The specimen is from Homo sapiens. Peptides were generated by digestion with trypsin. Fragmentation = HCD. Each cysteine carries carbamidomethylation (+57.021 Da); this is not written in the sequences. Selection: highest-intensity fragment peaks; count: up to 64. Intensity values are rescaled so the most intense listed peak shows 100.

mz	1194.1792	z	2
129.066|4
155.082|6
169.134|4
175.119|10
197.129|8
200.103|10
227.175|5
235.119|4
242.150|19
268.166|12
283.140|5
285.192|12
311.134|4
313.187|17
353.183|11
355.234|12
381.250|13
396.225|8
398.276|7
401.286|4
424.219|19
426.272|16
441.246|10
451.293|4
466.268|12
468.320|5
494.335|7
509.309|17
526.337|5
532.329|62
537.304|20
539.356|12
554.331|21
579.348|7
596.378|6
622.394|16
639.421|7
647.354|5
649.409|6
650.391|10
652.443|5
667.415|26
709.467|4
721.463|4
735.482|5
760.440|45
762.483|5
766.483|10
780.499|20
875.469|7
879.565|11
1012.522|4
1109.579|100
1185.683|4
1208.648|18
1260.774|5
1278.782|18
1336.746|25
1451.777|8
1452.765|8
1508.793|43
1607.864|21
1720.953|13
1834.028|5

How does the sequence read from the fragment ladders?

The neutral mass is 2386.344 Da for the 2+ precursor at m/z 1194.1792.

Reading from the C-terminal end, the y series starts at water plus a proton (19.018):
y1 175.119: +156.101 = R
y3 401.286: +226.167 = tentatively L/I + L/I
y4 532.329: +131.043 = M
y5 647.354: +115.025 = D
y6 760.440: +113.086 = L/I
y7 875.469: +115.029 = D
y8 1012.522: +137.053 = H
y9 1109.579: +97.057 = P
y10 1208.648: +99.069 = V
y11 1336.746: +128.098 = K
y12 1451.777: +115.031 = D
y13 1508.793: +57.016 = G
y14 1607.864: +99.071 = V
y15 1720.953: +113.089 = L/I
y16 1834.028: +113.075 = L/I
Gap from the last y ion to MH+: 553.32 = a gap, not read here

b ladder, read from the N-terminal end, beginning with a proton (1.007):
b? 129.066: +128.059 = tentatively Q, or A + G, order unknown
b? 200.103: +71.037 = A
b? 313.187: +113.084 = L/I
b? 441.246: +128.059 = Q
b? 554.331: +113.085 = L/I
b? 667.415: +113.084 = L/I
b? 780.499: +113.084 = L/I
b? 879.565: +99.066 = V
b? 1278.782: +399.217 = a gap, not read here

Putting the steps together: [128.059]ALQLLLVGDKVPHDLDM[226.167]R. This is not a full sequence. L = Leu or Ile.

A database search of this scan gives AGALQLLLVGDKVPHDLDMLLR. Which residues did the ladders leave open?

128.059 Da is AG, whose residues add up to 128.059.
226.167 Da is LL, whose residues add up to 226.168.
Total: 2386.341 Da calculated, 2386.344 Da from the precursor.

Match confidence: 99%
Interpreted peaks:
mz,ion
129.066,b2+
169.134,VP-CO internal
175.119,y1+
197.129,VP internal
200.103,b3+
227.175,LL internal
235.119,PH internal
242.150,LQ internal
285.192,a4+
313.187,b4+
355.234,LQL internal
401.286,y3+
424.219,b5-NH3+
426.272,ALQL internal
441.246,b5+
468.320,LQLL internal
526.337,a6+
532.329,y4+
537.304,b6-NH3+
554.331,b6+
639.421,a7+
647.354,y5+
649.409,b7-H2O+
650.391,b7-NH3+
667.415,b7+
760.440,y6+
762.483,b8-H2O+
780.499,b8+
875.469,y7+
879.565,b9+
1012.522,y8+
1109.579,y9+
1208.648,y10+
1260.774,b13-H2O+
1278.782,b13+
1336.746,y11+
1451.777,y12+
1508.793,y13+
1607.864,y14+
1720.953,y15+
1834.028,y16+